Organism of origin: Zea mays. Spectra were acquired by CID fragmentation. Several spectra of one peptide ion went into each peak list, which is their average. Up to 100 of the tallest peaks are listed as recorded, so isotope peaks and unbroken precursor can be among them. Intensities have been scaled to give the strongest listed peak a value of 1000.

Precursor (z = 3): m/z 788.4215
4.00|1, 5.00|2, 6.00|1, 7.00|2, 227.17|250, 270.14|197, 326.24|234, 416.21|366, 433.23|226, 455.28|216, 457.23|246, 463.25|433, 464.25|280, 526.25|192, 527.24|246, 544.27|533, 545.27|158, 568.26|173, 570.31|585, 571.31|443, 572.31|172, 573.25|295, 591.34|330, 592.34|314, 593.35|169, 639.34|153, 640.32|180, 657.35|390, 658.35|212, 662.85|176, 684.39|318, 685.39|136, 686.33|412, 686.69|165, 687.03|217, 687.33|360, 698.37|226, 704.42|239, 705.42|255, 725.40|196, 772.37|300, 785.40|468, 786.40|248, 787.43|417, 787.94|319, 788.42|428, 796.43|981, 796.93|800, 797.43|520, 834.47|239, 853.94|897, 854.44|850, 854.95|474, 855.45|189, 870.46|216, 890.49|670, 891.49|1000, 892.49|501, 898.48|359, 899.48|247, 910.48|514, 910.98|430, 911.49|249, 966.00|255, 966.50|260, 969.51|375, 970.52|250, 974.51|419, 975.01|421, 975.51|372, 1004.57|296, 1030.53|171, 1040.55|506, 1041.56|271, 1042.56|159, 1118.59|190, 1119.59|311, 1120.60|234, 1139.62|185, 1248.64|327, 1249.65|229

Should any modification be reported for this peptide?
Yes, the peptide carries carbamidomethylation on C19.

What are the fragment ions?
270.14 (b3-H2O); 326.24 (internal LVL); 416.21 (b4); 526.25 (b5-H2O); 527.24 (b5-NH3); 544.27 (b5); 545.27 (b5 iso1); 573.25 (y4); 639.34 (b6-H2O); 640.32 (b6-NH3); 657.35 (b6); 658.35 (b6 iso1); 662.85 (y12(2+)); 686.33 (y5); 687.33 (y5 iso1); 698.37 (y13(2+)); 772.37 (b7); 785.40 (y6); 786.40 (y6 iso1); 788.42 (p(3+)); 796.43 (y15(2+)); 796.93 (y15(2+) iso1); 797.43 (y15(2+) iso2); 853.94 (y16(2+)); 854.44 (y16(2+) iso1); 854.95 (y16(2+) iso2); 855.45 (y16(2+) iso3); 898.48 (y7); 899.48 (y7 iso1); 910.48 (y17(2+)); 910.98 (y17(2+) iso1); 911.49 (y17(2+) iso2); 966.00 (y18-NH3(2+)); 966.50 (y18-NH3(2+) iso1); 969.51 (y8); 970.52 (y8 iso1); 974.51 (y18(2+)); 975.01 (y18(2+) iso1); 975.51 (y18(2+) iso2); 1040.55 (y9); 1041.56 (y9 iso1); 1042.56 (y9 iso2); 1139.62 (y10)

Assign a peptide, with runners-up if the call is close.
SSLQQIDPVAGQVAALVLC[+57.0215]HTR
Assignment confidence: confident